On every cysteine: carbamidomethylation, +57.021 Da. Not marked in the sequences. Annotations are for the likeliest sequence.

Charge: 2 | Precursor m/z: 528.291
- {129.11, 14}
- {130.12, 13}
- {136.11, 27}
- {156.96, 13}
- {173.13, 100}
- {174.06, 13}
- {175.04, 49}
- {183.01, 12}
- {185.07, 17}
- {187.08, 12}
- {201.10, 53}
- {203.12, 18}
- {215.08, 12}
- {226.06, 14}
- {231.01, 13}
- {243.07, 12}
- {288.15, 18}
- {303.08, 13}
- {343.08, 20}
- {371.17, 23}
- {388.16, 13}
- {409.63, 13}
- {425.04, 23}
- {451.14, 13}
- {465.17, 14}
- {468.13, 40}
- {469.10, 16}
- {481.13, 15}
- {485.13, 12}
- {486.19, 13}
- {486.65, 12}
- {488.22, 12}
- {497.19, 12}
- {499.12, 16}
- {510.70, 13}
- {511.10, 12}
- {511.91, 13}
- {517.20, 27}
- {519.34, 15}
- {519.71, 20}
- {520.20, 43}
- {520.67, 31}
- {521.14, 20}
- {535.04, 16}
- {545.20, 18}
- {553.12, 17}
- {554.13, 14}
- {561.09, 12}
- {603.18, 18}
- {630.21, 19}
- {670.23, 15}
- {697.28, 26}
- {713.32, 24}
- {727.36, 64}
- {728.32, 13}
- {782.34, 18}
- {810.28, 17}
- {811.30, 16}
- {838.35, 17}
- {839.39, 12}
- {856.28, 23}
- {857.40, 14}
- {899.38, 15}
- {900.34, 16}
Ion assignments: 175.04 y1 | 713.32 y6 | 899.38 y8 | 343.08 b3 | 697.28 b6 | 810.28 b7 | 156.96 y1-18 | 511.10 b4-18 | 129.11 a1 | 519.34 precursor-18(2+) | 520.20 precursor-17(2+)
Candidate sequences:
#1 RGEWPALAR [90%]
Elemental formula: C47H74N16O12
Intensity explained: 19%
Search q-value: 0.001
From protein: TPR repeat (Tery_3950, Q10XP6)
Position in protein: 124-132

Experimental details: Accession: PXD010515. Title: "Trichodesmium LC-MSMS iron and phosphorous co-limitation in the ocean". The sample comes from Trichodesmium erythraeum IMS101. The sample: strain: IMS101. Protease: trypsin. Instrument | Orbitrap Fusion. The fragment scans are low resolution (about ±0.5 m/z).